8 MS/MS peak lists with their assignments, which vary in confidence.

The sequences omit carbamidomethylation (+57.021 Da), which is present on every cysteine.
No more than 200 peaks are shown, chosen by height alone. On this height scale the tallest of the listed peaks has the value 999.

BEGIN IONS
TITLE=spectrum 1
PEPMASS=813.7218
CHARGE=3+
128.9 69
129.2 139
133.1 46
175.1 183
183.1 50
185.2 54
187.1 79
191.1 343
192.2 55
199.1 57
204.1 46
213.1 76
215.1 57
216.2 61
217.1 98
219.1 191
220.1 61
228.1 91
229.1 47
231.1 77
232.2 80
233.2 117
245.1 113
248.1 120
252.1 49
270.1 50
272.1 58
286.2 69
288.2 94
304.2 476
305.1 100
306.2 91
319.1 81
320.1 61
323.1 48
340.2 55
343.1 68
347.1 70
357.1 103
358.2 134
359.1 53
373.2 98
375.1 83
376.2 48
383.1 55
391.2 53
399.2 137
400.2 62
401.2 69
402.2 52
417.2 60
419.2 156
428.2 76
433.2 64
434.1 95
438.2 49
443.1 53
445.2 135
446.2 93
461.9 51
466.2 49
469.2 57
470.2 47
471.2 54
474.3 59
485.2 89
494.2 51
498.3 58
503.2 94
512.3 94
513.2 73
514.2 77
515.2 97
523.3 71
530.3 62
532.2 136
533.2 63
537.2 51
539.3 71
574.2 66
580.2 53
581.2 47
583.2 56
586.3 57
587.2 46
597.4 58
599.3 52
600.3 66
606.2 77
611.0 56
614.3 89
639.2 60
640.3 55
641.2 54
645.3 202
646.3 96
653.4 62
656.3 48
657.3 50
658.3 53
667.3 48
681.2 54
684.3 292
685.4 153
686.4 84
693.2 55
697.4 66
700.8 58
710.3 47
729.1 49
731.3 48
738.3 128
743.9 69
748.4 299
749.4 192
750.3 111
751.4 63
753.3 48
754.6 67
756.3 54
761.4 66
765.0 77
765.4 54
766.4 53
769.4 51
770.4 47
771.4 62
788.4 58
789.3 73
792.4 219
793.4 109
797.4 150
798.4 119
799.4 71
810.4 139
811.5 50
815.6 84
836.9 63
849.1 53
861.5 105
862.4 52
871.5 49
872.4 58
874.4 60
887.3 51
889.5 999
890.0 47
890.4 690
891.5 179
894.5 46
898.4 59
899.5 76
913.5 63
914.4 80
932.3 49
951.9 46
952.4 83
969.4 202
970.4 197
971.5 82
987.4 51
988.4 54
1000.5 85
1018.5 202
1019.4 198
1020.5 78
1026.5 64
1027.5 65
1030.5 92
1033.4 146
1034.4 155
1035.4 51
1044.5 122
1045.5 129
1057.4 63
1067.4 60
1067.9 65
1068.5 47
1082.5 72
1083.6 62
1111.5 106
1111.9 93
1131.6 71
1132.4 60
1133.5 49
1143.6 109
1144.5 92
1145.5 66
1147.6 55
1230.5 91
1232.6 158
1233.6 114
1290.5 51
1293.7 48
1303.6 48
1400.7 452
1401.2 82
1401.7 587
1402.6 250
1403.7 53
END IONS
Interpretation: AFSCADN[Deamidated]GSKPATLEPFLIDER (90%)
Calculated monoisotopic mass: 2438.1424 Da
Error: +0.5 ppm
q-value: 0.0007
Stretches of unproven order: A1-F2, S3-C4, D6-K10
Peak labels:
y1 +R 175.1
y2 +E 304.2
y3 +D 419.2
y4 +I 532.2
y5 +L 645.3
y6 +F 792.4
y7 +P 889.5
y7(2+) 445.2
y8 +E 1018.5
y9 +L 1131.6
y10 +T 1232.6
y11 +A 1303.6
y12 +P 1400.7
y17(2+) 952.4
y20(2+) +SCA 1111.5
b2 +AF 219.1
b4 +SC 466.2
b5 +A 537.2
y3-18 401.2
y4-18 514.2
y4-17 515.2
y7-18 871.5
y8-18 1000.5
b3-18 288.2
a2 191.1
y4 13C 533.2
y5 13C 646.3
y6 13C 793.4
y9 13C 1132.4
y10 13C 1233.6

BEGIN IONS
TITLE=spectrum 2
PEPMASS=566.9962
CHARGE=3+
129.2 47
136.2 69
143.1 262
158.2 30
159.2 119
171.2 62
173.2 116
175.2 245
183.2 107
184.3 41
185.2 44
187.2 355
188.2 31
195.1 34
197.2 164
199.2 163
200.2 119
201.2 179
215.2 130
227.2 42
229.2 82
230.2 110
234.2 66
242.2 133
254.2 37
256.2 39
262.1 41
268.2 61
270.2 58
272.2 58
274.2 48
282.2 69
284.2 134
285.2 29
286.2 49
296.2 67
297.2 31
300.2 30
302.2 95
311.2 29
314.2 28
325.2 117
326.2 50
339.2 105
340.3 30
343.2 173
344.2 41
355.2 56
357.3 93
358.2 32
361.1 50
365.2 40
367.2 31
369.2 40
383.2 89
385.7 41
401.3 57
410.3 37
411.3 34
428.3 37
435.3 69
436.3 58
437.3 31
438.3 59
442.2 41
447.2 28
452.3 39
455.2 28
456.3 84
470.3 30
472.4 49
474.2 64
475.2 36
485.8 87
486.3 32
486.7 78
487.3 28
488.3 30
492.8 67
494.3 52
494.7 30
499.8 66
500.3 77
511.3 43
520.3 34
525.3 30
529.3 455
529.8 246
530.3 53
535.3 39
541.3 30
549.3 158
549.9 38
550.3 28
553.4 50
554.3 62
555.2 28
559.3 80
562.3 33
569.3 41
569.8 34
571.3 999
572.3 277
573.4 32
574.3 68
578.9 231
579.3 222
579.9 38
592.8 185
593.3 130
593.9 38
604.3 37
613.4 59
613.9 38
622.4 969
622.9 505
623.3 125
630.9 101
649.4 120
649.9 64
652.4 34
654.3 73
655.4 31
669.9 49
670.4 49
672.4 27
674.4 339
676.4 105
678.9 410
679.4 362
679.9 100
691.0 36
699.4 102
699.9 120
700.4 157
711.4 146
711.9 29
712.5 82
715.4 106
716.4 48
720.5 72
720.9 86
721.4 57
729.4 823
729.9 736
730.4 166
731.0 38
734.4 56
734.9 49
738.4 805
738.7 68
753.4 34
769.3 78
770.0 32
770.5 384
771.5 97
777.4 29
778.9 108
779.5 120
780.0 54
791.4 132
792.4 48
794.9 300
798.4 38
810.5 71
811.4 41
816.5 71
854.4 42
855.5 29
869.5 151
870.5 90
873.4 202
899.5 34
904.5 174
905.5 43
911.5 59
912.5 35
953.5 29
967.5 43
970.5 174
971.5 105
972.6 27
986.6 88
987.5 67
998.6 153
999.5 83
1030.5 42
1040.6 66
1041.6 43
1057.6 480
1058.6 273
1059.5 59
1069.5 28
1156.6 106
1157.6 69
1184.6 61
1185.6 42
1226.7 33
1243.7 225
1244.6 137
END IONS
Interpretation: LQTIQGQTQLDKVVK (98%)
Calculated monoisotopic mass: 1697.9676 Da
Error: -0.5 ppm
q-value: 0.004
Stretches of unproven order: L1-Q2, Q5-G6, T8-Q9, L10-K12, V13-K15
Peak labels:
y3(2+) +VVK 173.2
y9(2+) 529.8
y11 +QG 1243.7
y11(2+) 622.4
y12(2+) +I 678.9
y13(2+) +T 729.4
b2 +LQ 242.2
b3 +T 343.2
b4 +I 456.3
b7 +QGQ 769.3
b9 +TQ 998.6
y5-17 571.3
b3-18 325.2
y5-17 13C 572.3
b9 13C 999.5
y11 13C 1244.6

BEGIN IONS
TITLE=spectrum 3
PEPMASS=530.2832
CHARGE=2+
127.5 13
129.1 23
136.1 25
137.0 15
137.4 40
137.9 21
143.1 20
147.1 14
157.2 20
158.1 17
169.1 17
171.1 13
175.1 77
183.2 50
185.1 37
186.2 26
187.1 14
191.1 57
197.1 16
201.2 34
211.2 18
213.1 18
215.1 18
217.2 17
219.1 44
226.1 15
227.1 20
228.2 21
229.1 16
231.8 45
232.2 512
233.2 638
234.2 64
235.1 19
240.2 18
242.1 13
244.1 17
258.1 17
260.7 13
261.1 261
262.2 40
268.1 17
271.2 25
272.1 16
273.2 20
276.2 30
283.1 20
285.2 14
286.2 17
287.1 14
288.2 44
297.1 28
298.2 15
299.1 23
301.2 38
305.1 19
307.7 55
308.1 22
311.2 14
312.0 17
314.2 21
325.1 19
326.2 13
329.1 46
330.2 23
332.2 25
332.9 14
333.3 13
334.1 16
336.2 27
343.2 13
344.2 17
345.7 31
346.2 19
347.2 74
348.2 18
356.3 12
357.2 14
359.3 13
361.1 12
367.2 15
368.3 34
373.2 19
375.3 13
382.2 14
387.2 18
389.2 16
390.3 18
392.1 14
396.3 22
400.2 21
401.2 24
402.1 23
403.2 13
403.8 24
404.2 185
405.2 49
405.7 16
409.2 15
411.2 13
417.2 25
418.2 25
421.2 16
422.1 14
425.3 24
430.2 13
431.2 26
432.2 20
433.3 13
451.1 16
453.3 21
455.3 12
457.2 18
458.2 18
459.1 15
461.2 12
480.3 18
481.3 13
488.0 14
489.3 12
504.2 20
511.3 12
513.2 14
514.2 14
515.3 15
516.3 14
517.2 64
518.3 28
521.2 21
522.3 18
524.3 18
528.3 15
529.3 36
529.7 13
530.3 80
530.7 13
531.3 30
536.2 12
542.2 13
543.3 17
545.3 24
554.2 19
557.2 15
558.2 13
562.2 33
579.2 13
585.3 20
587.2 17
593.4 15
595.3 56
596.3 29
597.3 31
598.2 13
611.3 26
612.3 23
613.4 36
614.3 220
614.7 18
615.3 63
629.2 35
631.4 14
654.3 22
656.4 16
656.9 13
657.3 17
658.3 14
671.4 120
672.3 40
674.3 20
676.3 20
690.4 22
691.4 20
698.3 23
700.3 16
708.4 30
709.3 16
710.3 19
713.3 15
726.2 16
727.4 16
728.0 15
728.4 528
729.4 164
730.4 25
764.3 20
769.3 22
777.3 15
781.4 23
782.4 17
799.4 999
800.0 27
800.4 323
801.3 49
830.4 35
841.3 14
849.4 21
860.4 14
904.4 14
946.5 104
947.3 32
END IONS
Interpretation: LFAGGPIGN[Deamidated]GR (99%)
Calculated monoisotopic mass: 1058.5509 Da
Error: +0.9 ppm
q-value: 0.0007
Stretches of unproven order: none
Peak labels:
y1 +R 175.1
y2 +G 232.2
y3 +N[Deamidated] 347.2
y4 +G 404.2
y5 +I 517.2
y6 +P 614.3
y7 +G 671.4
y8 +G 728.4
y9 +A 799.4
y10 +F 946.5
b2 +LF 261.1
b3 +A 332.2
y3-18 329.1
y6-17 597.3
y7-17 654.3
b3-18 314.2
a2 233.2
y4 13C 405.2
y5 13C 518.3
y6-17 13C 598.2
y7 13C 672.3
y8 13C 729.4
y10 13C 947.3

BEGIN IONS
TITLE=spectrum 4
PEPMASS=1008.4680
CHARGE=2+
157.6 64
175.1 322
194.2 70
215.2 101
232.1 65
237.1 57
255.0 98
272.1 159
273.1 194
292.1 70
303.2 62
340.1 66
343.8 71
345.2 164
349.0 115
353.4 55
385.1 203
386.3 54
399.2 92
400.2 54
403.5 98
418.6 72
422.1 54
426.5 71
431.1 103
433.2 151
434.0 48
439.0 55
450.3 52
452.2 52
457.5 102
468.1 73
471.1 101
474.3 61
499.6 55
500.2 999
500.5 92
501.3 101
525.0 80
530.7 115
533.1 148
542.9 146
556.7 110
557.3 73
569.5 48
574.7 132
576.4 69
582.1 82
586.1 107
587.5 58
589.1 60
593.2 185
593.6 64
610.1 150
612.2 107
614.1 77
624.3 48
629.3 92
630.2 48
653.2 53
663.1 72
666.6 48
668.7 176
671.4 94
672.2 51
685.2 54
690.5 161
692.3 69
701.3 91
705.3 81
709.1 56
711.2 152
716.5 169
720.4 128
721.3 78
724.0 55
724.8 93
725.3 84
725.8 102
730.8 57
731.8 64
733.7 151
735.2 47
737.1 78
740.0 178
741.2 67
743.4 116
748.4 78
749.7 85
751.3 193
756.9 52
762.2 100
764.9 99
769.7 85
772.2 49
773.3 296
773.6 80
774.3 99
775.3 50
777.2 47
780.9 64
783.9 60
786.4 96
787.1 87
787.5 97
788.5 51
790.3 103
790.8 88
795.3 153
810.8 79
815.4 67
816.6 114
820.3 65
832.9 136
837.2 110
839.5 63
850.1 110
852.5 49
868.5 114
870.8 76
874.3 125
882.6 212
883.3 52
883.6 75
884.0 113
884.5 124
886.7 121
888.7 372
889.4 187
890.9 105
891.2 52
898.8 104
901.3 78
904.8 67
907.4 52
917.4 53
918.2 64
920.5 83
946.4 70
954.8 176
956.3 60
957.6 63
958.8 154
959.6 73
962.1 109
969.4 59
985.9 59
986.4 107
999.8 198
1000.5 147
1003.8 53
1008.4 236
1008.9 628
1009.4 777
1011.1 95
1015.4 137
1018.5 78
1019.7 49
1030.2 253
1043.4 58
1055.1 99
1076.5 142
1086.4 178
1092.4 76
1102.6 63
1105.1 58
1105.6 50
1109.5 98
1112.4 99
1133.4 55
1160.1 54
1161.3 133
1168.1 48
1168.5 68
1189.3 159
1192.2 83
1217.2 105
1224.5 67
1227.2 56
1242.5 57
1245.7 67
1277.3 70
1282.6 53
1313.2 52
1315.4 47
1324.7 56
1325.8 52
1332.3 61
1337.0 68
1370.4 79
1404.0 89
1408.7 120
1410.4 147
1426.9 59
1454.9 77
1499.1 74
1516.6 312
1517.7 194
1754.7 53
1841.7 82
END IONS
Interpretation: DRLN[Deamidated]GGPGDDELTGGASIDR (70%)
Peak labels:
y1 +R 175.1
y9 889.4
y10 +E 1018.5
y16 1516.6
b2 +DR 272.1
b3 +L 385.1
b4 +N[Deamidated] 500.2
b5 +G 557.3
b7 +GP 711.2
b9 +GD 883.3
b19 1841.7
b8-17 751.3
y16 13C 1517.7

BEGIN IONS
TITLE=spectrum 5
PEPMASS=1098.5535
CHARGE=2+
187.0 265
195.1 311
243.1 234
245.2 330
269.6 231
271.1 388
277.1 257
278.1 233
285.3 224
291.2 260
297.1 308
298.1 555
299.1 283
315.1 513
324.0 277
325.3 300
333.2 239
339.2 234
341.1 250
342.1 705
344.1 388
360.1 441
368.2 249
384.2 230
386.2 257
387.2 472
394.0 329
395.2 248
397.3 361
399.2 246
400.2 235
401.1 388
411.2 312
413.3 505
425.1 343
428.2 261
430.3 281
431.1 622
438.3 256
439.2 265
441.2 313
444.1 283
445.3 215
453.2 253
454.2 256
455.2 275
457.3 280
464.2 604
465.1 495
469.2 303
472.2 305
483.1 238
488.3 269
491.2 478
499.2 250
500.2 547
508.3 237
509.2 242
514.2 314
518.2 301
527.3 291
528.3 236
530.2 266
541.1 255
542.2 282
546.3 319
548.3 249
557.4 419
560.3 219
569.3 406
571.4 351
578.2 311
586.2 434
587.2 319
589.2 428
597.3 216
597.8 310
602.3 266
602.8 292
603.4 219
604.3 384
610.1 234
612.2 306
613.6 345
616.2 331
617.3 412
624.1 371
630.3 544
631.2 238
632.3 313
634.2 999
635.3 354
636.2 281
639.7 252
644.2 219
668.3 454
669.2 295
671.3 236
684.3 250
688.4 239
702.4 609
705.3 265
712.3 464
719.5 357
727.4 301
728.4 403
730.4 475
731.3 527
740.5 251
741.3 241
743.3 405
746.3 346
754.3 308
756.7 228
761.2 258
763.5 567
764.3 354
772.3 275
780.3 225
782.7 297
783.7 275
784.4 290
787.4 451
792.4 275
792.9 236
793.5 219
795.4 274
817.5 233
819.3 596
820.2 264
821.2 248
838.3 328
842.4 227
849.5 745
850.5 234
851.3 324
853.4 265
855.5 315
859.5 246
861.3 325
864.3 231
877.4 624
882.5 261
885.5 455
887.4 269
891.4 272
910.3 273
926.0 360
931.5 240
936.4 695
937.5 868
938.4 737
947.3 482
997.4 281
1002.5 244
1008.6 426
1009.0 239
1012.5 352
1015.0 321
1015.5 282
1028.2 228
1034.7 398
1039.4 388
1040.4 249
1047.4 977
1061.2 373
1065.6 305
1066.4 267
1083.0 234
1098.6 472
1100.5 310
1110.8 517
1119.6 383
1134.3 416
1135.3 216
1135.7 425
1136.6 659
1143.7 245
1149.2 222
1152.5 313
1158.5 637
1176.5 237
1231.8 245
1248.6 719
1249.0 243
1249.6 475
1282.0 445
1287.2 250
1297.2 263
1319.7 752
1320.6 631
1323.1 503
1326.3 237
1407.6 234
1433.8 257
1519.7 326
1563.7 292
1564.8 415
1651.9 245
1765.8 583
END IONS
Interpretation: SGGSAAN[Deamidated]SMIALAQSGGTGIFVAK (65%); or SGGSAANSMIALAQ[Deamidated]SGGTGIFVAK (30%)
Peak labels for the first candidate:
y4 464.2
y6 +GI 634.2
y8 +GT 792.4
y9 +G 849.5
y10 +S 936.4
y12 +AQ 1135.7
y13 +L 1248.6
y14 +A 1319.7
y16 +MI 1563.7
y18 +N[Deamidated]S 1765.8
b5 360.1
b6 +A 431.1
b7 +N[Deamidated] 546.3
b10 +SMI 877.4
y5-17 560.3
b4-18 271.1
b5-18 342.1
y6 13C 635.3
y9 13C 850.5
y14 13C 1320.6

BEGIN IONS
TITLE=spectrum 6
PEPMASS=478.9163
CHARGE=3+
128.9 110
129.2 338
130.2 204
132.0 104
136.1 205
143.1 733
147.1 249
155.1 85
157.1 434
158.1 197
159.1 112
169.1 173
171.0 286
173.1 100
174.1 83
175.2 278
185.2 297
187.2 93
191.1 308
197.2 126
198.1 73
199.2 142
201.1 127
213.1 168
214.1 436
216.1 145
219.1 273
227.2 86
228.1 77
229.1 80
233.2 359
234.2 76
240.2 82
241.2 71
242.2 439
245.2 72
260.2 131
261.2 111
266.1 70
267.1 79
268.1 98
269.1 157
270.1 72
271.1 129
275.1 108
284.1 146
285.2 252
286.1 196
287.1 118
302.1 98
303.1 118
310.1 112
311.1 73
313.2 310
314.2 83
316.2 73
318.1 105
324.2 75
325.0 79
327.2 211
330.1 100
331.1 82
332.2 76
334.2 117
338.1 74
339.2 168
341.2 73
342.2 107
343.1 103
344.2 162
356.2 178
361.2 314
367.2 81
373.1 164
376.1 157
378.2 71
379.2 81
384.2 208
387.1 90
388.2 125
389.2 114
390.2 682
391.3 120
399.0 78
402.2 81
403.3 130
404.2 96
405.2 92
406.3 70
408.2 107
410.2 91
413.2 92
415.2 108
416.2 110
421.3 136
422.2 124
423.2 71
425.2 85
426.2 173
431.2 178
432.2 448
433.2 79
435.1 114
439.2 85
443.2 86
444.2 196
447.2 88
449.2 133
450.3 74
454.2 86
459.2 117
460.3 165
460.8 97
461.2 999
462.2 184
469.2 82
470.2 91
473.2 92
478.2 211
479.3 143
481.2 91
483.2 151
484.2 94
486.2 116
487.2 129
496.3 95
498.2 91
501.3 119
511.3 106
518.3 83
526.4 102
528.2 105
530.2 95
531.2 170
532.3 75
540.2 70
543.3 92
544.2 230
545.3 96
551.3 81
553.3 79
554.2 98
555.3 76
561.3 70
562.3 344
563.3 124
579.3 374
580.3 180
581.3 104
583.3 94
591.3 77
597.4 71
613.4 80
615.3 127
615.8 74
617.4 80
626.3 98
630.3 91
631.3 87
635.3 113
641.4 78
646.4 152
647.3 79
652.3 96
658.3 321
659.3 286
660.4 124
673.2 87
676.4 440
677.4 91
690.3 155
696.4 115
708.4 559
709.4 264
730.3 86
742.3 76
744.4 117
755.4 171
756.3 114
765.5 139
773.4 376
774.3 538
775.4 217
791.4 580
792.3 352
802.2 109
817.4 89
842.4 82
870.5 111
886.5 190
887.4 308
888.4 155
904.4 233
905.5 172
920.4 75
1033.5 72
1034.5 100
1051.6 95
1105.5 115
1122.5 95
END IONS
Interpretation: AAAVAFIN[Deamidated]NTASQR (95%)
Calculated monoisotopic mass: 1433.7263 Da
Error: +0.5 ppm
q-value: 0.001
Stretches of unproven order: none
Peak labels:
y1 +R 175.2
y2 +Q 303.1
y3 +S 390.2
y4 +A 461.2
y5 +T 562.3
y6 +N 676.4
y7 +N[Deamidated] 791.4
y8 +I 904.4
y9 +F 1051.6
y9(2+) 526.4
y10 +A 1122.5
b2 +AA 143.1
b3 +A 214.1
b4 +V 313.2
b5 +A 384.2
b6 +F 531.2
y1-18 157.1
y9-18 1033.5
y2-18 or a4 285.2
y3 13C 391.3
y4 13C 462.2
b6 13C 532.3
y5 13C 563.3
y6 13C 677.4
y7 13C 792.3
y8 13C 905.5

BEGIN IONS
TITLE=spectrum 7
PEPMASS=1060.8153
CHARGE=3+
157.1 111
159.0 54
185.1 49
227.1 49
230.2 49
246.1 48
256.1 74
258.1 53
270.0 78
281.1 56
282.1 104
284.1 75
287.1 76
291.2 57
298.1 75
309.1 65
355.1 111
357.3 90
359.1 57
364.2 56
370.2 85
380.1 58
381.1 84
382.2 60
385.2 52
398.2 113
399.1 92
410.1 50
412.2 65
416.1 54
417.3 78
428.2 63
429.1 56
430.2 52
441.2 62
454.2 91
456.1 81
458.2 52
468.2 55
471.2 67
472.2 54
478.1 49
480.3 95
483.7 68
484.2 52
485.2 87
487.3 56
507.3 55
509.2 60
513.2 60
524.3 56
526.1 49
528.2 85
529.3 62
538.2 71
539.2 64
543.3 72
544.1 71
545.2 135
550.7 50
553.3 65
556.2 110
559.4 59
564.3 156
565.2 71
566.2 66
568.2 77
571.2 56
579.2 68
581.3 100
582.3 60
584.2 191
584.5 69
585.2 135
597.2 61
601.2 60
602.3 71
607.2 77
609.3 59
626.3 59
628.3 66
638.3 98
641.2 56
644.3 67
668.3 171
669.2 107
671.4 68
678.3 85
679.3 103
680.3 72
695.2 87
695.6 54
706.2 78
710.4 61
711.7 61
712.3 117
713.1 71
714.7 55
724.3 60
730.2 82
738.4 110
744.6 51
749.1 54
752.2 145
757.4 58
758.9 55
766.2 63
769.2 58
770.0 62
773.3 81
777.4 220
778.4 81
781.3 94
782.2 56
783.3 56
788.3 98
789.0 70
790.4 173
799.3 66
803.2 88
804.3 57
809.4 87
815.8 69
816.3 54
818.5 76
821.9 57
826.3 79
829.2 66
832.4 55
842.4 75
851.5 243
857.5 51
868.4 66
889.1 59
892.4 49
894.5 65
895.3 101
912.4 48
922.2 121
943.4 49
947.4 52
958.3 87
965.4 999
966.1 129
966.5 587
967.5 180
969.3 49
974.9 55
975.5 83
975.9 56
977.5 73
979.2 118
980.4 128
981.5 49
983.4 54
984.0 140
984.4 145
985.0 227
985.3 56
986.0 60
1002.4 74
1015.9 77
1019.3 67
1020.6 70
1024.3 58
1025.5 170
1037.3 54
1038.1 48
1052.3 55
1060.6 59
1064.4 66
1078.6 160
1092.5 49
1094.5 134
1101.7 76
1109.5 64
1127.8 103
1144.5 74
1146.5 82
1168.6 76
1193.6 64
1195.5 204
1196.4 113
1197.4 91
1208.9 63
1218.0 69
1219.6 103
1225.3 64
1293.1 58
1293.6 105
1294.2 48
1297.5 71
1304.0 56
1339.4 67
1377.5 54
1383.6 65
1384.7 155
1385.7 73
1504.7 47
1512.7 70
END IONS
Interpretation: EWNN[Deamidated]GQPWNSPPNFQSTTEPSISTGFTR (70%); or EWN[Deamidated]NGQPWNSPPNFQSTTEPSISTGFTR (15%)
Peak labels for the first candidate:
y4 480.3
y5 +T 581.3
y6 +S 668.3
y7 +I 781.3
y8 +S 868.4
y9 +P 965.4
y10 +E 1094.5
y11 +T 1195.5
y13 +ST 1383.6
y18(2+) 984.0
b4 545.2
b6 +GQ 730.2
y1-18 157.1
y2-18 258.1
b3-18 412.2
b4-17 528.2
b5-18 584.2
b6-18 712.3
b11-18 1293.6
y5-17 or b9(2+) 564.3
immonium W 159.0
b6-18 13C 713.1
y7 13C 782.2
y11 13C 1196.4

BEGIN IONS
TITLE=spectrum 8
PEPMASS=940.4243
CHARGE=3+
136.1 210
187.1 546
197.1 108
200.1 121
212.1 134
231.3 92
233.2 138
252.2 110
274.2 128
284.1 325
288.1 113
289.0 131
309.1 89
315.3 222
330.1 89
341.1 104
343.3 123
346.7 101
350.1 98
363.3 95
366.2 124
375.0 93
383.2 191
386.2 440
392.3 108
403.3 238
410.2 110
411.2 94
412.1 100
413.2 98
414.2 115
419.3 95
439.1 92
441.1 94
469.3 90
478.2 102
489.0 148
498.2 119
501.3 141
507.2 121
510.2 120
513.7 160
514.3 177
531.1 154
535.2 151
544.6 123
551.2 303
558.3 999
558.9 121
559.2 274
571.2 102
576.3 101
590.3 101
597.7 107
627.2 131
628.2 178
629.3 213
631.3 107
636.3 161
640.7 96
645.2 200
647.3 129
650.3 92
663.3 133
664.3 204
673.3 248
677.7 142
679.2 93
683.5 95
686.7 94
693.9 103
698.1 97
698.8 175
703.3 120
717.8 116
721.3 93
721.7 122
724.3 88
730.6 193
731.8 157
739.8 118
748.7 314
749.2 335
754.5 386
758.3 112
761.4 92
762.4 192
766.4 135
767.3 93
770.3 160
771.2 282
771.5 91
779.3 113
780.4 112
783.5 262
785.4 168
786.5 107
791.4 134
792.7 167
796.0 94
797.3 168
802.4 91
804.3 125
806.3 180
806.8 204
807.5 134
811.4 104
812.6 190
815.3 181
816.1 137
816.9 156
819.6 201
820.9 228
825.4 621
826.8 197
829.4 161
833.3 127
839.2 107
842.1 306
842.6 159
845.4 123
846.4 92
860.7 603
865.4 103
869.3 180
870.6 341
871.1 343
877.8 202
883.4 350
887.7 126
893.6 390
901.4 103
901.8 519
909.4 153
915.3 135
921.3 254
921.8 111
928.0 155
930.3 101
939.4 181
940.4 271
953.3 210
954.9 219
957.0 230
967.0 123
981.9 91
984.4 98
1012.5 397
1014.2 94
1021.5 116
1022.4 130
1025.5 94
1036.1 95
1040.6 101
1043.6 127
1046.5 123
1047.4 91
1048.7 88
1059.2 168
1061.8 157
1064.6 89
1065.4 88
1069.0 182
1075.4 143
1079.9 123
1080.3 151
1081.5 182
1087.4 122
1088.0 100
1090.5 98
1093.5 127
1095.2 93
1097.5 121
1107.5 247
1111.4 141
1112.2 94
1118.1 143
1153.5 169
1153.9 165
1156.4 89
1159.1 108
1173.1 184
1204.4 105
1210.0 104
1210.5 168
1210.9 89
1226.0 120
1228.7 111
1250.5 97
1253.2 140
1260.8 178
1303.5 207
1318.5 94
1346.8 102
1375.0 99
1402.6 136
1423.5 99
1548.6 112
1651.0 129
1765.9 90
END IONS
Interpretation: TISVIFDSDDDDQRDVDLPN[Deamidated]GDNPR (98%)
Calculated monoisotopic mass: 2818.2529 Da
Error: -0.7 ppm
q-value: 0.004
Stretches of unproven order: T1-V4, F6-D7, S8-D10, Q13-D15, V16-D17, N23-R25
Peak labels:
y3 +NPR 386.2
y4 +D 501.3
y5 +G 558.3
y6 +N[Deamidated] 673.3
y7 +P 770.3
y8 +L 883.4
y10 +VD 1097.5
y13(2+) +QRD 749.2
y14(2+) +D 806.3
y18(2+) 1022.4
y20(2+) +FD 1153.5
y21(2+) +I 1210.0
b5 514.3
b10 1093.5
b18(2+) 1025.5
b3-18 284.1
a2 187.1
a3 274.2

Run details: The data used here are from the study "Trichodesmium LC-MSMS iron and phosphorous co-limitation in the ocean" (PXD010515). The sample was taken from Trichodesmium erythraeum IMS101. The sample: strain: IMS101. The peptides come from proteins digested with trypsin. The experiment used Orbitrap Fusion as its mass spectrometer. Fragment tolerance: 0.5 m/z.